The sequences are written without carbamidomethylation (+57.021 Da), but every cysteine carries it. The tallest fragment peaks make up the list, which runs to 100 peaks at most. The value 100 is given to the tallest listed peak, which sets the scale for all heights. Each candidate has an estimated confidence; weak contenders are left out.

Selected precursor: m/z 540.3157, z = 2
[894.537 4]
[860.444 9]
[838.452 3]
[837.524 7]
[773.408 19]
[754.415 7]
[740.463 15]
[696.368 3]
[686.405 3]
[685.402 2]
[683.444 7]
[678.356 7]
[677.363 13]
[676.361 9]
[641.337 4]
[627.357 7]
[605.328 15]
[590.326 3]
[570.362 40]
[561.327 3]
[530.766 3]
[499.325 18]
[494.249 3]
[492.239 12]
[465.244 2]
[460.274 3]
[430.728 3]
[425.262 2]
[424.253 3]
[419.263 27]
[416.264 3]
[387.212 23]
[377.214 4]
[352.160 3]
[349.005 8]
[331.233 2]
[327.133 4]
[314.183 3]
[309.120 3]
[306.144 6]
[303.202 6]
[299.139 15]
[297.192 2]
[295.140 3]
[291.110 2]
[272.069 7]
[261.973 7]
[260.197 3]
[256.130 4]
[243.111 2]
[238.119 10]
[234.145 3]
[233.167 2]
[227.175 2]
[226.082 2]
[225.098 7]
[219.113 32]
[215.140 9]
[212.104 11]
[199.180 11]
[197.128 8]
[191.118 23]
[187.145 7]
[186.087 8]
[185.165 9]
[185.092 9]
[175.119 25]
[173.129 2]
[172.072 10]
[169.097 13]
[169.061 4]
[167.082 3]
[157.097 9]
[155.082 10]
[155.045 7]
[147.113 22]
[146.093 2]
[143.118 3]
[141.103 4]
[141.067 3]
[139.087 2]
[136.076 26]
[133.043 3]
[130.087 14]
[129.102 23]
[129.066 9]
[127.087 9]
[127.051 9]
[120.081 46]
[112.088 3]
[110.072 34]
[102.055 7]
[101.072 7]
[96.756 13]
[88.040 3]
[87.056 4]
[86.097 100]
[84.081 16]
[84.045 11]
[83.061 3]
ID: ANGPGIAPVGVK
Certainty: confident
Modified residues: none
Molecular formula: C48H82N14O14
Calculated monoisotopic mass: 1078.6135 Da
Cleavages seen: 9 of 11
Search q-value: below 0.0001
Identified fragments: 84.08: immonium K-NH3; 86.10: immonium L/I; 87.06: immonium N; 129.10: y1-H2O; 130.09: y1-NH3; 147.11: y1; 169.06: b2-NH3; 186.09: b2; 212.10: internal GPG; 225.10: b3-H2O; 226.08: b3-NH3; 243.11: b3; 303.20: y3; 419.26: y9^2; 499.33: y5; 570.36: y6; 678.36: b8; 683.44: y7; 740.46: y8; 837.52: y9; 894.54: y10
Probable co-eluting peptide: FASPAIDTTR (2+), giving 175.12: y1; 219.11: b2; 306.14: b3; 377.21: y3; 492.24: y4; 605.33: y5; 676.36: y6; 860.44: y8

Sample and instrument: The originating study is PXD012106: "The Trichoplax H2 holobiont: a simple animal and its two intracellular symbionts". The biological material was derived from Trichoplax sp. H2. Experimental condition: material: whole animals. enzyme=trypsin. Run on Q Exactive, fragmented with HCD.